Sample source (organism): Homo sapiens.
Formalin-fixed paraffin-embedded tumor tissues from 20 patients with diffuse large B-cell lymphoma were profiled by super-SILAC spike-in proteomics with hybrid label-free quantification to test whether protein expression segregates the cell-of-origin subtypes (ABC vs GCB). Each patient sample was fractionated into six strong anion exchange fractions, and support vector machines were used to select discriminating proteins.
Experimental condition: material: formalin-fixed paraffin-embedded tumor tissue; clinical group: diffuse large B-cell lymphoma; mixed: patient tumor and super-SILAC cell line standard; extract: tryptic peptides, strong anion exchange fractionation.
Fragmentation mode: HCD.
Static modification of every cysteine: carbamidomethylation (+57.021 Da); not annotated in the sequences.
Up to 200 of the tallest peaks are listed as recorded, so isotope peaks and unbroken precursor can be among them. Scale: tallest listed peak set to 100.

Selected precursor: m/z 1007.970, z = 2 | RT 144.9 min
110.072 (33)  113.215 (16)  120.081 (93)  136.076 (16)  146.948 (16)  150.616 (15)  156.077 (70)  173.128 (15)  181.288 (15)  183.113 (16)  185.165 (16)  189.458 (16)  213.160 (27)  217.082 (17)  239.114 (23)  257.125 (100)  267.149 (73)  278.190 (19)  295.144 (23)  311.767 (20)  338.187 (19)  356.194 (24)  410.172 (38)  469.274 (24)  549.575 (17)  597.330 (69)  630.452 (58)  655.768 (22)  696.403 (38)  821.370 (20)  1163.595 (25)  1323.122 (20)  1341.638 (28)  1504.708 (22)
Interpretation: FFDTYCQ(deam)QEVVGALVTH (confidence 50%); or FFDTYCQQ(deam)EVVGALVTH (confidence 45%)
The doubt is over which residue is modified.
Ion assignments for the leading candidate:
156.077  y1
257.125  y2
356.194  y3
469.274  y4
597.330  y6
696.403  y7
1341.638  y12
1504.708  y13
295.144  b2
410.172  b3
239.114  y2-H2O
338.187  y3-H2O
1163.595  y11-H2O
267.149  a2
185.165  internal-LV-CO
213.160  internal-LV
217.082  internal-DT
110.072  H immonium
120.081  F immonium
136.076  Y immonium